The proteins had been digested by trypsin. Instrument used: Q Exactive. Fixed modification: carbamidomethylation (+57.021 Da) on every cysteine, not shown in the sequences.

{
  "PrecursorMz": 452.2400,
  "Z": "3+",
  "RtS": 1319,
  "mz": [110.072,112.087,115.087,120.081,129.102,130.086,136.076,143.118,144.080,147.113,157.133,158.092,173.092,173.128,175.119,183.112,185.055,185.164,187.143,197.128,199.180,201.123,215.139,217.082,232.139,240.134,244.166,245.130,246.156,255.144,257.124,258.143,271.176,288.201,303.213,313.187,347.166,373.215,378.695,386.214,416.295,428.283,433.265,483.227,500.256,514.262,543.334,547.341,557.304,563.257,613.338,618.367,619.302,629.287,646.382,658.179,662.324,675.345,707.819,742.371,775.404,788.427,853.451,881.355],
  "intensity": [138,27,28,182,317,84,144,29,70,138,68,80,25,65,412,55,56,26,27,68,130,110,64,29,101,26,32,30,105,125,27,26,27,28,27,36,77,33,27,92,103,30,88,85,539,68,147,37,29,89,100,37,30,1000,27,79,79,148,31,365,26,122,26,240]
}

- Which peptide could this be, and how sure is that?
  IRDEDLINNPR
ID confidence: firm

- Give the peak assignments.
  - 112.09: imm. R-NH3
- 158.09: y1-NH3
- 175.12: y1
- 255.14: y2-NH3
- 386.21: y3
- 483.23: y4-NH3
- 500.26: y4
- 514.26: b4
- 613.34: y5
- 629.29: b5
- 742.37: b6

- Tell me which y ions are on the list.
  y1, y3, y4 and y5.

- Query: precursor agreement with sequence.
  Referenced to the computed m/z of 452.2406, the error is -1.4 ppm.

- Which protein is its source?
  Succinate--CoA ligase [GDP-forming] subunit beta, mitochondrial (LOC725169, A0A7M7L8V2), residues 725 to 735.

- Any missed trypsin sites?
  Yes, 1: after R2.